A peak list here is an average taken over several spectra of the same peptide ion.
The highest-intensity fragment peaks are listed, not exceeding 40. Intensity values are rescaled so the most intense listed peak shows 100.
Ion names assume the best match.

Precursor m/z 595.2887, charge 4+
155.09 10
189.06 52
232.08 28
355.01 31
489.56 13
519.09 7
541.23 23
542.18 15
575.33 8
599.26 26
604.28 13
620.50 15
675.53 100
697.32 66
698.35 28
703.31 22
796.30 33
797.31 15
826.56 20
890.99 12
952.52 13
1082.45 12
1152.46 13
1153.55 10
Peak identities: [(189.06, "a2"), (232.08, "y2"), (541.23, "y5"), (697.32, "y7"), (698.35, "y7+i"), (796.30, "y8"), (797.31, "y8+i"), (826.56, "y17^2"), (890.99, "y18^2 or b19^2"), (952.52, "y10"), (1152.46, "y12"), (1153.55, "y12+i")]
Best hit: SEGVAGPEAENGKAEGVVVGGHDGR
Confidence in the match: very likely
Could also be: none in contention
Theoretical neutral mass: 2377.1258 Da
Matched intensity: 54%

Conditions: Sampled organism(s): Zea mays. Fragment ions were generated by HCD. MS2 resolution: low (0.5 m/z tolerance).